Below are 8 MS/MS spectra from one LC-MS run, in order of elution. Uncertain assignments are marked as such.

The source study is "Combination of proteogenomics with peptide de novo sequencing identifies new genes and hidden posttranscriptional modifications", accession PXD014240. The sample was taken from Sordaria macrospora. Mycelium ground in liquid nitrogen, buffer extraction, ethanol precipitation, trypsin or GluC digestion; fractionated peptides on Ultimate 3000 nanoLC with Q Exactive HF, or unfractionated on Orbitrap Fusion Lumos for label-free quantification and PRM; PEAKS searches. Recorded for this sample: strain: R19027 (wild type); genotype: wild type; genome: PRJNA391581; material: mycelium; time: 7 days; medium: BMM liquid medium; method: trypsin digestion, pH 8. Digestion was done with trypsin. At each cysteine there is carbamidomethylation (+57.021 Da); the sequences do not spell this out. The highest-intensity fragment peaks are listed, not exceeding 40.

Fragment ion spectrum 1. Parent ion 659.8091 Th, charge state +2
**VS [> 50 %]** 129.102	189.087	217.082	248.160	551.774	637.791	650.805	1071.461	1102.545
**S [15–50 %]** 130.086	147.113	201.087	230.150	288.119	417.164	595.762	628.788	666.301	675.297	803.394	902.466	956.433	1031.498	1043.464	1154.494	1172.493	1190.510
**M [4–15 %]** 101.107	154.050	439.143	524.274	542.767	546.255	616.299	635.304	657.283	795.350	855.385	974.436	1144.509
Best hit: SEAEVKEFETK, carrying a sodium ion in place of a proton (+21.982 Da) at an undetermined site [0.90]
Protein match: Translationally-controlled tumor protein homolog (SMACR_08885, A0A8S9A393)
Observed mass: 1317.604 Da
Peak identities:
- 1071.46: b9
- 650.81: precursor-H2O^2+
- 1102.55: y9
- 248.16: y2
- 217.08: b2
- 551.77: y9^2+
- 189.09: a2
- 129.10: y1-H2O
- 902.47: y7
- 1031.50: y8
- 803.39: y6
- 147.11: y1
- 288.12: b3
- 417.16: b4
- 675.30: y5
- 130.09: y1-NH3
- 1172.49: b10
- 1043.46: a9
- 201.09: int(EA)
- 230.15: y2-H2O
- 1154.49: b10-H2O
- 542.77: y9-H2O^2+
- 616.30: y10^2+
- 795.35: b7
- 657.28: y5-H2O
- 1144.51: a10
- 524.27: y4
- 101.11: Imm-K

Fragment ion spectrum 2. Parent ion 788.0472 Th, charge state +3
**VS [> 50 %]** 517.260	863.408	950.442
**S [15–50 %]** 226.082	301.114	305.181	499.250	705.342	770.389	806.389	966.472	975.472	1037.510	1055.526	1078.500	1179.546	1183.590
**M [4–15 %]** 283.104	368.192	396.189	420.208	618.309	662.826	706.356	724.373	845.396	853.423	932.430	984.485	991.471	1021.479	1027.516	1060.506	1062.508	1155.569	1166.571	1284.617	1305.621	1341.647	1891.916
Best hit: ENGLGPRPYAQTGASGTSTPN(deam)GTK [0.98]
Error: +0.0 ppm
Matched intensity: 87%
Protein match: Ribonucleoside-diphosphate reductase (SMACR_07771, A0A8S8ZNK6)
Observed mass: 2361.120 Da
Peak identities:
- 517.26: y5
- 950.44: y10
- 863.41: y9
- 1078.50: y12
- 1055.53: b10
- 305.18: y3
- 1183.59: b11
- 499.25: y5-H2O
- 1179.55: y13
- 966.47: b9-H2O
- 806.39: y8
- 705.34: y7
- 1037.51: b10-H2O
- 301.11: b3
- 226.08: b2-H2O
- 706.36: b7-H2O
- 932.43: y10-H2O
- 420.21: y4
- 1166.57: b11-NH3
- 1021.48: y11
- 283.10: b3-H2O
- 618.31: y6
- 984.49: b9
- 845.40: y9-H2O
- 1284.62: b12
- 1891.92: y19
- 1341.65: b13
- 724.37: b7
- 396.19: b4-H2O
- 662.83: b13-NH3^2+

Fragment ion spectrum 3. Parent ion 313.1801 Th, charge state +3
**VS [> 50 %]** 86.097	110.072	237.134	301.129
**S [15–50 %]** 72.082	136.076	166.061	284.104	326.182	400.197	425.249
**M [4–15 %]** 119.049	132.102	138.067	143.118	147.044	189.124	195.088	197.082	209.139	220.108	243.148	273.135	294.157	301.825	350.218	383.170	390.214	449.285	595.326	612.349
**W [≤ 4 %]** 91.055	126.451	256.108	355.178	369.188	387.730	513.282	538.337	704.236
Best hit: YHVLVHGL [0.99]
Error: +0.4 ppm
Matched intensity: 81%
Protein match: Multicopper oxidase (SMACR_03042, A0A8S8ZTW7)
Observed mass: 936.518 Da
Peak identities:
- 86.10: Imm-L/I
- 110.07: Imm-H
- 301.13: b2
- 237.13: int(HV)
- 400.20: b3
- 72.08: Imm-V
- 136.08: Imm-Y
- 326.18: y3
- 425.25: y4
- 209.14: int(HV-CO)
- 612.35: b5
- 195.09: int(HG)
- 449.29: int(HVLV)
- 350.22: int(HVL)
- 132.10: y1
- 273.14: a2
- 294.16: int(VHG)
- 189.12: y2
- 513.28: b4
- 387.73: y7^2+
- 538.34: y5

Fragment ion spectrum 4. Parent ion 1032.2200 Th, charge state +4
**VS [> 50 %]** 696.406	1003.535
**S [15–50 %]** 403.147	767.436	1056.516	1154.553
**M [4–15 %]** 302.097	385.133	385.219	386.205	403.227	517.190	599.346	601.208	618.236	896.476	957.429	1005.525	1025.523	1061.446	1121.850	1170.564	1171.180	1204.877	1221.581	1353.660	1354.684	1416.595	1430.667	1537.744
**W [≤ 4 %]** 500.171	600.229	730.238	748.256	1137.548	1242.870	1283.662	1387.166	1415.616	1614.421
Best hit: ADDTNTM(ox)EEASSSTTEVTKPEESSEVAKEEEAPPVQQK via the M+1 peak [0.85]; else anything else [0.15]
Matched intensity: 59%
Protein match: Uncharacterized protein (SMACR_00183, A0A8S9A7U9)
Observed mass: 4124.851 Da (M+1 peak)
Peak identities:
- 696.41: y6
- 1154.55: y10
- 767.44: y7
- 403.15: b4
- 302.10: b3
- 1025.52: y9
- 386.21: y3-NH3
- 403.23: y3
- 1170.56: y21^2+
- 618.24: b6
- 517.19: b5
- 896.48: y8
- 601.21: b6-NH3
- 599.35: y5
- 385.13: b4-H2O
- 385.22: y3-H2O
- 748.26: b7-NH3
- 600.23: b6-H2O
- 1137.55: y10-NH3
- 500.17: b5-NH3

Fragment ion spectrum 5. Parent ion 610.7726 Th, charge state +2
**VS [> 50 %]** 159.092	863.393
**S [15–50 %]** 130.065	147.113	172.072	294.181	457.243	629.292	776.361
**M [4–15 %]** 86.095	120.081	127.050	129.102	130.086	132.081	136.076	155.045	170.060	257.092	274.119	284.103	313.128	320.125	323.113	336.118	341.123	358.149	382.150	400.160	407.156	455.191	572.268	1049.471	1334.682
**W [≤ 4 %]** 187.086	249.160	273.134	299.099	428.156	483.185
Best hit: GNWSFGDYFK [0.99]
Error: +0.7 ppm
Matched intensity: 80%
Protein match: Alanine--tRNA ligase (ALA1, A0A8S8ZG11)
Observed mass: 1219.531 Da
Peak identities:
- 159.09: Imm-W
- 863.39: y7
- 776.36: y6
- 629.29: y5
- 457.24: y3
- 294.18: y2
- 172.07: b2
- 147.11: y1
- 1049.47: y8
- 120.08: Imm-F
- 155.05: b2-NH3
- 136.08: Imm-Y
- 129.10: y1-H2O
- 341.12: b3-NH3
- 320.13: int(FGD)
- 130.09: y1-NH3
- 407.16: int(SFGD)
- 336.12: int(GDY)
- 572.27: y4
- 358.15: b3
- 274.12: int(WS)
- 483.19: int(FGDY)
- 428.16: b4-NH3

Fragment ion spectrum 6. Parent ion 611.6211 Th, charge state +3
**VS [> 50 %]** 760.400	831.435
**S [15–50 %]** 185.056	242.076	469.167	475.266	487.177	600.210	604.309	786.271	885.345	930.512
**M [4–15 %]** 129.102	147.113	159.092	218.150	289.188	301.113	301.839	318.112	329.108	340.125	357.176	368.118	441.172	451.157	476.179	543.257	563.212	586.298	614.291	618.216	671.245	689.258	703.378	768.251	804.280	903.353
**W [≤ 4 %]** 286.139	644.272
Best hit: SN(-nh3)GSGTMADVVAGVEWAAK [0.75]; else anything else [0.25]
Observed mass: 1831.841 Da
Peak identities:
- 760.40: y7
- 831.44: y8
- 786.27: b9-H2O
- 469.17: b6-H2O
- 600.21: b7-H2O
- 930.51: y9
- 185.06: b2
- 604.31: y5
- 475.27: y4
- 487.18: b6
- 885.35: b10-H2O
- 242.08: b3
- 289.19: y3
- 703.38: y6
- 804.28: b9
- 671.25: b8-H2O
- 218.15: y2
- 301.11: a4
- 903.35: b10
- 329.11: b4
- 586.30: y5-H2O
- 147.11: y1
- 689.26: b8
- 368.12: b5-H2O
- 618.22: b7
- 129.10: y1-H2O
- 159.09: Imm-W
- 357.18: int(AGVE)
- 318.11: int(MAD)
- 286.14: int(ADV)

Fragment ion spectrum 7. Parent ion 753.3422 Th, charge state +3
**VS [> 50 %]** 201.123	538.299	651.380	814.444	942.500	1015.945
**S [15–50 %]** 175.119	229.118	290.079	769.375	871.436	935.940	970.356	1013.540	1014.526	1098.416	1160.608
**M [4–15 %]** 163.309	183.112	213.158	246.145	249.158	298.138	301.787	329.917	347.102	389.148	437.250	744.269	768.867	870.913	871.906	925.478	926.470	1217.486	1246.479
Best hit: DLCEGFPEQFAQYLTYVR, carrying a sodium ion in place of a proton (+21.982 Da) at an undetermined site [0.90]
Protein match: non-specific serine/threonine protein kinase (SMACR_06180, A0A8S8ZRN2)
Observed mass: 2257.005 Da
Peak identities:
- 201.12: a2
- 814.44: y6
- 538.30: y4
- 651.38: y5
- 942.50: y7
- 175.12: y1
- 1013.54: y8
- 229.12: b2
- 1098.42: b9
- 1160.61: y9
- 290.08: int(CE)
- 970.36: b8
- 437.25: y3
- 389.15: b3
- 347.10: int(CEG)
- 925.48: y7-NH3
- 870.91: y14^2+
- 768.87: y12^2+

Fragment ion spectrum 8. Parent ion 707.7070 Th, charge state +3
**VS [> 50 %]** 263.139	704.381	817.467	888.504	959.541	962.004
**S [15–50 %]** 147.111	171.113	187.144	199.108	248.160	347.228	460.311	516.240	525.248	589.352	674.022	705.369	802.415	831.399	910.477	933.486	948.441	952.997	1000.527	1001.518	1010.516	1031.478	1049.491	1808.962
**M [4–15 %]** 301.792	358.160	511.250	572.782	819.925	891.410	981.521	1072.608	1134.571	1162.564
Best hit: TPGGGLDTVAGTLAALDEIVTK plus a sodium ion in place of a proton (+21.982 Da), site not determined [0.90]
Protein match: protein disulfide-isomerase (SMACR_02589, A0A8S8ZYZ5)
Observed mass: 2120.099 Da
Peak identities:
- 959.54: y9
- 888.50: y8
- 962.00: y20^2+
- 817.47: y7
- 704.38: y6
- 1049.49: b12
- 248.16: y2
- 674.02: y21^3+
- 1001.52: y21-H2O^2+
- 171.11: a2
- 948.44: b11
- 1031.48: b12-H2O
- 347.23: y3
- 589.35: y5
- 933.49: y19^2+
- 147.11: y1
- 1010.52: y21^2+
- 953.00: y20-H2O^2+
- 460.31: y4
- 199.11: b2
- 1808.96: y18
- 1162.56: b13
- 1072.61: y10
- 891.41: b10
- 819.93: y16^2+
- 358.16: int(LDE)
- 1134.57: a13